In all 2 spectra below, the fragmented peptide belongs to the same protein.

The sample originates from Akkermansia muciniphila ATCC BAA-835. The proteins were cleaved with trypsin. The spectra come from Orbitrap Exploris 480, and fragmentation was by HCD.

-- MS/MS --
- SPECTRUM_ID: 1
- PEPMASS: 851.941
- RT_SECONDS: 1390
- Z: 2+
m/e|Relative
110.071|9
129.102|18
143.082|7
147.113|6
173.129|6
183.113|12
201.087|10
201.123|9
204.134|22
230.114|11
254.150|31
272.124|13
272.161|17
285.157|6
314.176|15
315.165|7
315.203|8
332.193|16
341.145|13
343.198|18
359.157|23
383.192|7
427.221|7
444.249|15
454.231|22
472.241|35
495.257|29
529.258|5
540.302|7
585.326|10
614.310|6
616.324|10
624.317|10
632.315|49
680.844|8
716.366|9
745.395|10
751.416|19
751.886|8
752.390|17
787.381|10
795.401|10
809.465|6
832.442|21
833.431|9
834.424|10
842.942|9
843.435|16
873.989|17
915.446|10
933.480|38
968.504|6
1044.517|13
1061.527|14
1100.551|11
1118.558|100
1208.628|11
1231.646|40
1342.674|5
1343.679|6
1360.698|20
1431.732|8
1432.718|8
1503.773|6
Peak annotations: immonium H at 110.071; y1-H2O at 129.102; int(AA) at 143.082; y1 at 147.113; a2 at 173.129; b2-H2O at 183.113; int(AE) at 201.087; b2 at 201.123; y2 at 204.134; int(QT) at 230.114; b3-H2O at 254.150; int(AAE) at 272.124; b3 at 272.161; y3-NH3 at 315.165; a4 at 315.203; y3 at 332.193; b4 at 343.198; int(SAAE) at 359.157; a5 at 444.249; b5-H2O at 454.231; b5 at 472.241; y4 at 495.257; b6 at 585.326; y11++ at 616.324; y5 at 632.315; y12++ at 680.844; y13++ at 716.366; y6 at 745.395; y14++ at 751.886; b8-H2O at 752.390; y15++ at 795.401; parent-H2O++ at 842.942; parent-NH3++ at 843.435; y8 at 933.480; y9-NH3 at 1044.517; y9 at 1061.527; y10-H2O at 1100.551; y10 at 1118.558; b12 at 1208.628; y11 at 1231.646; y12-H2O at 1342.674; y12-H2O isotope at 1343.679; y12 at 1360.698; y13 at 1431.732
Likeliest peptide: LSAAELGQTSIHYQGK, 99%

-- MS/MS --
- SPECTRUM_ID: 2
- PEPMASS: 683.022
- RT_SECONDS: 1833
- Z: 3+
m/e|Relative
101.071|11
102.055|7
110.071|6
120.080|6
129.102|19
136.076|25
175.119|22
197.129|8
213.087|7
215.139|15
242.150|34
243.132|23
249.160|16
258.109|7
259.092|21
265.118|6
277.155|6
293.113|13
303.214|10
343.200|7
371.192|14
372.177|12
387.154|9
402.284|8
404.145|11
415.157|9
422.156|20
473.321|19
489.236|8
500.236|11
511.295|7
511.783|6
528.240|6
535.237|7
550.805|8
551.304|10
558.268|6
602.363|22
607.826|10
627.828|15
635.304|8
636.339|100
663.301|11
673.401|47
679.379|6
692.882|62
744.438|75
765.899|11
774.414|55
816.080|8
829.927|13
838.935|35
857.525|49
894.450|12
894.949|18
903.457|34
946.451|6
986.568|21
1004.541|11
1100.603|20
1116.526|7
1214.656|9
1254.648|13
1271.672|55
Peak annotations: a2 at 101.071; immonium E at 102.055; immonium Y at 136.076; y1 at 175.119; int(IE-CO) at 215.139; b3 at 242.150; int(IE) at 243.132; int(YI-CO) at 249.160; int(EE) at 259.092; int(EY-CO) at 265.118; int(YI) at 277.155; int(EY) at 293.113; y2 at 303.214; a4 at 343.200; b4 at 371.192; int(IEE) at 372.177; y3 at 402.284; int(EEY-H2O) at 404.145; int(GNNE) at 415.157; int(EEY) at 422.156; y4 at 473.321; b5 at 500.236; int(IEEY) at 535.237; y10++ at 550.805; y10++ isotope at 551.304; y5 at 602.363; y11++ at 607.826; y12-NH3++ at 627.828; a6 at 635.304; y12++ at 636.339; b6 at 663.301; y6 at 673.401; y13++ at 692.882; y7 at 744.438; y14-NH3++ at 765.899; y14++ at 774.414; y15-H2O++ at 829.927; y15++ at 838.935; y8 at 857.525; y16-H2O++ at 894.450; y16-NH3++ at 894.949; y16++ at 903.457; y9 at 986.568; y10 at 1100.603; y11 at 1214.656; y12-NH3 at 1254.648; y12 at 1271.672
Likeliest peptide: GAIEEYIGNNELAAEAVKR, 99%

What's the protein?
ROK family protein (Amuc_1094, B2UR35).

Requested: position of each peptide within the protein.
LSAAELGQTSIHYQGK (159-174), GAIEEYIGNNELAAEAVKR (182-200).

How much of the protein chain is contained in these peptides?
The covered part amounts to 35 of 332 residues (11%).